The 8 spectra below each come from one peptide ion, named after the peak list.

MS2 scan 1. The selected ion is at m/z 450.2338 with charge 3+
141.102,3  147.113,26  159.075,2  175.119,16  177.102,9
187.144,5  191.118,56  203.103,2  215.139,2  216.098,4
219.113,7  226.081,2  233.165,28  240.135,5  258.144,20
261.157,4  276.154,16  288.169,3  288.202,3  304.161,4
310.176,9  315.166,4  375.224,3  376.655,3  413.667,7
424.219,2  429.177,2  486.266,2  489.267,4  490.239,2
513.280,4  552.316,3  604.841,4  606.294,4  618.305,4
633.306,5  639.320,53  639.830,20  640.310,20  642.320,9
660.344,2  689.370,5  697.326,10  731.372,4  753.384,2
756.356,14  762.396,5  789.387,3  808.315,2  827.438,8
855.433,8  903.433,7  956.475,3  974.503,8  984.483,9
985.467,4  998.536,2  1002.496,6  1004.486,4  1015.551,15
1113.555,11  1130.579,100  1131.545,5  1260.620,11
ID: AFDRLQENVEK - almost certain
Modified residues: none
Chemical formula: C58H93N17O20
Backbone bonds with an ion: 9 of 10
Observed mass: 1347.680 Da
Order not shown by the fragments: L5-Q6
Peak assignments: 147.113 = y1 | 191.118 = a2 | 219.113 = b2 | 258.144 = y2-18 | 276.154 = y2 | 375.224 = y3 | 489.267 = y4 | 490.239 = b4 | 513.280 = internal DRLQ | 618.305 = y5 | 639.320 = y10(2+) | 1015.551 = y8 | 1113.555 = y9-17 | 1130.579 = y9 | 1260.620 = y10-17

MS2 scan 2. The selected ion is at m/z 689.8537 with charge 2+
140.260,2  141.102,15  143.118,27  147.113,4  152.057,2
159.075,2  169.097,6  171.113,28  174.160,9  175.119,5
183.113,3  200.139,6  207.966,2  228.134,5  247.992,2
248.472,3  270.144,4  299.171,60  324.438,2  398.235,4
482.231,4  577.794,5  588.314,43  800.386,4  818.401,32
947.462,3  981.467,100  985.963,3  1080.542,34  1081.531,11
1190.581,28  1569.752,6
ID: GLQVYETPTGWK - almost certain
Modified residues: none
Chemical formula: C64H95N15O19
Backbone bonds with an ion: 6 of 11
Observed mass: 1377.693 Da
Order not shown by the fragments: G1-L2, E6-T7, P8-W11
Peak assignments: 143.118 = a2 | 147.113 = y1 | 159.075 = internal TG | 171.113 = b2 | 200.139 = internal QV-28 | 228.134 = internal QV | 299.171 = b3 | 398.235 = b4 | 482.231 = y8-18(2+) | 588.314 = y5 | 800.386 = y7-18 | 818.401 = y7 | 981.467 = y8 | 1080.542 = y9 | 1190.581 = y10-18

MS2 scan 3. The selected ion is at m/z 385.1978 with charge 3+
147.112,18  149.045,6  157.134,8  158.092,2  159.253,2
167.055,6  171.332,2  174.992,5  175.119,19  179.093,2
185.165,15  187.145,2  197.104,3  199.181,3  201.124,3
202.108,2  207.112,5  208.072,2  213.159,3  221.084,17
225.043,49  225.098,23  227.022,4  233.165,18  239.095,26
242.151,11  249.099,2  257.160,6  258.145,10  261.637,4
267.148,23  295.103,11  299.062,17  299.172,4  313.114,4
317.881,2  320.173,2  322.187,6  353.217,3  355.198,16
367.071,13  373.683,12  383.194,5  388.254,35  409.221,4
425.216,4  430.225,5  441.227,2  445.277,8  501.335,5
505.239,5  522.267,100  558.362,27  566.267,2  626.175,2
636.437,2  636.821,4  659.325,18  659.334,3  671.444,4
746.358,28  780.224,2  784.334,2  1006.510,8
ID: FFISHPSYR - almost certain
Modified residues: none
Chemical formula: C56H76N14O13
Backbone bonds with an ion: 7 of 8
Observed mass: 1152.572 Da
Order not shown by the fragments: S7-Y8
Peak assignments: 158.092 = y1-17 | 175.119 = y1 | 261.637 = y4(2+) | 267.148 = a2 | 320.173 = y2-18 | 373.683 = y6(2+) | 425.216 = y3 | 430.225 = y7(2+) | 505.239 = y4-17 | 522.267 = y4 | 659.325 = y5 | 746.358 = y6 | 1006.510 = y8

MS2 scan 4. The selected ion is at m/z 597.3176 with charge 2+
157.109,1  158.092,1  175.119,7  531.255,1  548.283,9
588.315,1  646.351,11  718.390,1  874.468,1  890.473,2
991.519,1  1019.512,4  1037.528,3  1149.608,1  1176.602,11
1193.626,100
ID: RYLDGLTAER - almost certain
Modified residues: none
Chemical formula: C51H84N16O17
Backbone bonds with an ion: 6 of 9
Observed mass: 1192.621 Da
Order not shown by the fragments: L3-D4, G5-L6, T7-A8
Peak assignments: 157.109 = y1-18 | 158.092 = y1-17 | 175.119 = y1 | 531.255 = b4-17 | 548.283 = b4 | 588.315 = precursor-18(2+) | 646.351 = y6 | 718.390 = b6 | 874.468 = y8 | 890.473 = b8 | 991.519 = a9 | 1019.512 = b9 | 1037.528 = y9 | 1193.626 = precursor

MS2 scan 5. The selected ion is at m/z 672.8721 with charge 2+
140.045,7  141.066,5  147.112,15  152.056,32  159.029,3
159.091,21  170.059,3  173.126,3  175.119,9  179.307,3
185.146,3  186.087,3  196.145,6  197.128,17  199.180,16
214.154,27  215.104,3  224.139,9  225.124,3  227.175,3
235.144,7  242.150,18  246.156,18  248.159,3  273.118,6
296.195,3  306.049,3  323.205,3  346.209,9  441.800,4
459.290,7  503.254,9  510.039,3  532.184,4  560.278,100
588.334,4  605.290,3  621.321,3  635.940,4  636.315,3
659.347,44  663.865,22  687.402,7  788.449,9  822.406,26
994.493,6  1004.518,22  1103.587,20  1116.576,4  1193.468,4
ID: QLVDTTVEIAQK - almost certain
Modified residues: none
Chemical formula: C58H101N15O21
Backbone bonds with an ion: 8 of 11
Observed mass: 1343.730 Da
Order not shown by the fragments: Q1-L2, D4-T5, A10-Q11
Peak assignments: 147.112 = y1 | 214.154 = a2 | 224.139 = b2-18 | 225.124 = b2-17 | 242.150 = b2 | 323.205 = b3-18 | 346.209 = y3 | 459.290 = y4 | 588.334 = y5 | 663.865 = precursor-18(2+) | 687.402 = y6 | 788.449 = y7 | 1004.518 = y9 | 1103.587 = y10

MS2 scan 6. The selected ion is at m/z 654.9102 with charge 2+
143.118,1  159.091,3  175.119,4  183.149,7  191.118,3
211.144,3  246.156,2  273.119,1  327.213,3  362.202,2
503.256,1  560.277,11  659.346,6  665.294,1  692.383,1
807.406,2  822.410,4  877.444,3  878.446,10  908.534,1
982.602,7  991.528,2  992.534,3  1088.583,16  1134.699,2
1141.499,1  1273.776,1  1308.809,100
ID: GLRPSQIGVILR - highly likely
Modified residues: none
Chemical formula: C58H105N19O15
Backbone bonds with an ion: 3 of 11
Observed mass: 1307.806 Da
Order not shown by the fragments: G1-R3, P4-V9
Peak assignments: 143.118 = a2 | 175.119 = y1 | 327.213 = b3 | 908.534 = b9 | 982.602 = y9 | 1134.699 = b11 | 1308.809 = precursor

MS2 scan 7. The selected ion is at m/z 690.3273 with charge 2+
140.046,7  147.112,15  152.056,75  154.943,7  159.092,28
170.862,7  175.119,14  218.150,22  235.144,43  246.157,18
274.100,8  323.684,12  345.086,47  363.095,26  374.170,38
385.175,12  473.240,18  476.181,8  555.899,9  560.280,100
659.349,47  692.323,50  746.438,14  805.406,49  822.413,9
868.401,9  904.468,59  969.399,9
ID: DSC(cam)IVISGESGAGK - highly likely
Modified residues: carbamidomethylation on C3
Chemical formula: C55H94N16O23S
Backbone bonds with an ion: 5 of 13
Observed mass: 1378.640 Da
Order not shown by the fragments: D1-C3, S7-G13
Peak assignments: 147.112 = y1 | 274.100 = internal SGE | 345.086 = b3-18 | 363.095 = b3 | 476.181 = b4 | 692.323 = y8 | 805.406 = y9 | 904.468 = y10

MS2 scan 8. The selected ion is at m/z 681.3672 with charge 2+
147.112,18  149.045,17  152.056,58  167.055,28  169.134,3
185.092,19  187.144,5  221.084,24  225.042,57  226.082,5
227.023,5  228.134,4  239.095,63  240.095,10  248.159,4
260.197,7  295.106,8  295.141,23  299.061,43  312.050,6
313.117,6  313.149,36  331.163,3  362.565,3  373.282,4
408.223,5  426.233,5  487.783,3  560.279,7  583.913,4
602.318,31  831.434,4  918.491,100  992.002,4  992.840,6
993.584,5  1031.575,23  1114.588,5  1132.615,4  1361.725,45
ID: GATTISNDGATILK - highly likely
Modified residues: none
Chemical formula: C57H100N16O22
Backbone bonds with an ion: 6 of 13
Observed mass: 1360.720 Da
Order not shown by the fragments: G1-T3, S6-T11
Peak assignments: 147.112 = y1 | 260.197 = y2 | 313.149 = b4-18 | 331.163 = b4 | 373.282 = y3 | 426.233 = b5-18 | 918.491 = y9 | 1031.575 = y10 | 1132.615 = y11 | 1361.725 = precursor

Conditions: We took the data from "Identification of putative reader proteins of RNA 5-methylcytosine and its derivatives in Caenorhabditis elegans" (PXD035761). Material from Caenorhabditis elegans was analysed. For digestion, trypsin was used. These spectra were measured on Q Exactive. These are deconvoluted peaks, so an ion of higher charge, the precursor included, can appear at its 1+ m/z.